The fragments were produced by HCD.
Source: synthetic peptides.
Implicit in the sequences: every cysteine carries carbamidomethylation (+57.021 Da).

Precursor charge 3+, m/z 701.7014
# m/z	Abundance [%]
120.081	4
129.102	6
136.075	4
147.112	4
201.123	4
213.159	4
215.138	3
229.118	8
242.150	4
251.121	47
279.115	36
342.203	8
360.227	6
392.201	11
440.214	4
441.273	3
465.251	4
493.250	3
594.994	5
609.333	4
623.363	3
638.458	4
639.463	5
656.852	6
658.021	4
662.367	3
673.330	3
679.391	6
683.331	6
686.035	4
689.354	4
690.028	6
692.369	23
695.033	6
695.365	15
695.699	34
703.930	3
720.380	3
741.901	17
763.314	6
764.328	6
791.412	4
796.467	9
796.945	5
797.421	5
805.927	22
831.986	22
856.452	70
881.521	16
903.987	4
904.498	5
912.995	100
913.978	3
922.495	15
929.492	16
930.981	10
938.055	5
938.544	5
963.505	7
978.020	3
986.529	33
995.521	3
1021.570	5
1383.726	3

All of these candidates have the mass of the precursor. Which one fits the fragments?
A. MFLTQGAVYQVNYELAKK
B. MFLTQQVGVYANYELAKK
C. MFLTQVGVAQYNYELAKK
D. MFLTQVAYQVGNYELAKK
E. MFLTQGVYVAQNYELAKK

The answer is MFLTQVAYQVGNYELAKK, option D. Count of matched b and y ions: 9 for A, 9 for B, 12 for C, 16 for D and 9 for E.

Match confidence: near certain
Fragment ions:
120.081 immonium F
129.102 y1-18
136.075 immonium Y
147.112 y1
215.138 int LT
251.121 a2
279.115 b2
392.201 b3
465.251 a4
493.250 b4
656.852 y11^2
658.021 y17^3
692.369 y12^2
695.699 parent-18^3
720.380 b6
741.901 y13^2
791.412 b7
797.421 y14-17^2
805.927 y14^2
856.452 y15^2
903.987 y16-18^2
904.498 y8-18
912.995 y16^2
922.495 y8
978.020 y17-17^2
986.529 y17^2
1021.570 y9
1383.726 y12